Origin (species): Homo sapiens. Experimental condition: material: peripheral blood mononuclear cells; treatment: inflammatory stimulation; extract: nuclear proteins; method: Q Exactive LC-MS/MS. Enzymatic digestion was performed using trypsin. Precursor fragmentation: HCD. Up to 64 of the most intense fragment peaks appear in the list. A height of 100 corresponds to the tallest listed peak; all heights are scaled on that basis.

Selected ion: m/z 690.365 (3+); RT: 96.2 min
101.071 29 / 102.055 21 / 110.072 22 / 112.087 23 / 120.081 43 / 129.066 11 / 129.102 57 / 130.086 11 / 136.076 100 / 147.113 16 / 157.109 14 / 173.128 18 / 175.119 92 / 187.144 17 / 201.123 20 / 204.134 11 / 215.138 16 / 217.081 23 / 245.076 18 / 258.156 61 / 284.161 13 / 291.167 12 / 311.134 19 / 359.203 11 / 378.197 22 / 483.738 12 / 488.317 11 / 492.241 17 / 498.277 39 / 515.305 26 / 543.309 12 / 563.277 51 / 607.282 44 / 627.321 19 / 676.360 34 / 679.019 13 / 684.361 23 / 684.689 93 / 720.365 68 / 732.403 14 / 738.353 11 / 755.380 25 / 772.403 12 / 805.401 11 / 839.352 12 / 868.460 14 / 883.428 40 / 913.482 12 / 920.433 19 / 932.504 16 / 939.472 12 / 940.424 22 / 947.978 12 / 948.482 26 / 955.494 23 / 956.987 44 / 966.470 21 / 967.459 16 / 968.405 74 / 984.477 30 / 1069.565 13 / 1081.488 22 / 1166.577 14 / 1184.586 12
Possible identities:
1. RSFSELYTLSLQEPSRR - very high, 99%
Formula: C90H145N27O29
Theoretical neutral mass: 2068.0702 Da
Matched intensity: 68%
Cleavages seen: 10 of 16
Protein: Signal-induced proliferation-associated protein 1 (SIPA1, Q96FS4)
Protein's organism: Homo sapiens
Observed mass: 2068.073 Da
Labelled peaks: Y immonium (136.076), prec-NH3 3+ (684.689), y1 (175.119), b6 (720.365), y4 2+ (258.156), y16 2+ (956.987), b5 (607.282), F immonium (120.081), b7 (883.428), y4-NH3 (498.277), b8 (984.477), Q immonium (101.071), y16-NH3 2+ (948.482), y4 (515.305), y6-NH3 (755.380), y8-NH3 (955.494), int. SE (217.081), prec-H2O 3+ (684.361), R-NH3 immonium (112.087), y6-NH3 2+ (378.197), b8-H2O (966.470), E immonium (102.055), int. LS (201.123), y5-NH3 (627.321), int. LS-CO (173.128), int. TL-CO (187.144), b8-NH3 (967.459), int. TL (215.138), y1-H2O (157.109), y7-NH3 (868.460), b10-H2O (1166.577), y15 2+ (913.482), b16 2+ (947.978), b10 (1184.586), b16-NH3 2+ (939.472), b8-H2O 2+ (483.738), y9 2+ (543.309), y6 (772.403)